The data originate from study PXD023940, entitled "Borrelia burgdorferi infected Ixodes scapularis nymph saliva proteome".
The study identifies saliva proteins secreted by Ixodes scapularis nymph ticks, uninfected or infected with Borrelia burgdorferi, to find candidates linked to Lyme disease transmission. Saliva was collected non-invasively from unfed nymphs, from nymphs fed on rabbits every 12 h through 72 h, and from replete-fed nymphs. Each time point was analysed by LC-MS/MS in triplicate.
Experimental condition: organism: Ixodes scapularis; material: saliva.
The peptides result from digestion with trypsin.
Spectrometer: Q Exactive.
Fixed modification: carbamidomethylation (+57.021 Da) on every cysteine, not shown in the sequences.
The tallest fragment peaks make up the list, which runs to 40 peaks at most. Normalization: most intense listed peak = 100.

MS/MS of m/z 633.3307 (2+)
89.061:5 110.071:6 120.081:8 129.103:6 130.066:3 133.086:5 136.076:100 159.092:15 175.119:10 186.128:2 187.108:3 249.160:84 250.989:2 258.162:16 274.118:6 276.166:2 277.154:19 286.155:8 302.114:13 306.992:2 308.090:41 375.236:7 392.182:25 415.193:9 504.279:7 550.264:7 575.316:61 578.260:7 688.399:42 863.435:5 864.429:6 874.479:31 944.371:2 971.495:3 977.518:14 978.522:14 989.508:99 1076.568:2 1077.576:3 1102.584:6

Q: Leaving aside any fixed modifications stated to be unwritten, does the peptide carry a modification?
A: Modifications to report: none.

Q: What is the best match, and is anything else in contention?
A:
#1 YIDWIAEVTR [99%]

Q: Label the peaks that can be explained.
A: Imm-Y at 136.076 | y8 at 989.508 | a2 at 249.160 | y5 at 575.316 | y6 at 688.399 | y7 at 874.479 | b3 at 392.182 | b2 at 277.154 | Imm-W at 159.092 | internal DW at 302.114 | y1 at 175.119 | y3 at 375.236 | y4 at 504.279 | b4 at 578.260 | a4 at 550.264 | internal DW-CO at 274.118 | y9 at 1102.584 | y8-H2O at 971.495 | y2 at 276.166

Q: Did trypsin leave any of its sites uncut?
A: Missed cleavages: none.

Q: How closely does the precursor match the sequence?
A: The theoretical m/z is 633.3299, which gives an error of +1.3 ppm.

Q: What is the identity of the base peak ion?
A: m/z 136.076 is labelled Imm-Y, which refers to the immonium ion of tyrosine.

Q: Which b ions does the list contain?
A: b2, b3 and b4.